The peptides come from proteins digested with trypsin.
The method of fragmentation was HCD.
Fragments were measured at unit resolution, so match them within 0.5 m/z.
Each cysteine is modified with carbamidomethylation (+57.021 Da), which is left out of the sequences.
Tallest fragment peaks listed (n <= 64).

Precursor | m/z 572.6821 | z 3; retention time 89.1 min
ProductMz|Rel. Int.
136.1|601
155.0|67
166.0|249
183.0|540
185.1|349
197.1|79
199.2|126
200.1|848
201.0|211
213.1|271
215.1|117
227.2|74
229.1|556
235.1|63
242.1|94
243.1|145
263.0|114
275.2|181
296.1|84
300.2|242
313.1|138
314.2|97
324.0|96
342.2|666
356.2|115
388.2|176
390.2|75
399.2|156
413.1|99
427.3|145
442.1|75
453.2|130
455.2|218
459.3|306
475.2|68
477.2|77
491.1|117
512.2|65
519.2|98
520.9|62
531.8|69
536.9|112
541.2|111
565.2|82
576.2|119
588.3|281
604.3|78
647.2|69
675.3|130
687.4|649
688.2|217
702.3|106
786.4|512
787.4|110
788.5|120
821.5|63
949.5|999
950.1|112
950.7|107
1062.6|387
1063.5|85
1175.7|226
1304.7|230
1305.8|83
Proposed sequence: AQIVELLYVVEALKK
Estimated confidence: secure, 99%
Calculated mass: 1715.0233 Da
Precursor mass error: +0.7 ppm
Share of listed intensity explained: 55%
Measured neutral mass: 1715.024 Da
Fragment annotation: 275.2 (y2) | 388.2 (y3) | 459.3 (y4) | 588.3 (y5) | 687.4 (y6) | 786.4 (y7) | 263.0 (y7+++) | 949.5 (y8) | 475.2 (y8++) | 1062.6 (y9) | 531.8 (y9++) | 1175.7 (y10) | 1304.7 (y11) | 702.3 (y12++) | 200.1 (b2) | 313.1 (b3) | 541.2 (b5) | 565.2 (b10++) | 183.0 (b2-NH3) | 296.1 (b3-NH3) | 136.1 (Imm-Y) | 688.2 (y6 isotope) | 787.4 (y7 isotope) | 1063.5 (y9 isotope) | 1305.8 (y11 isotope)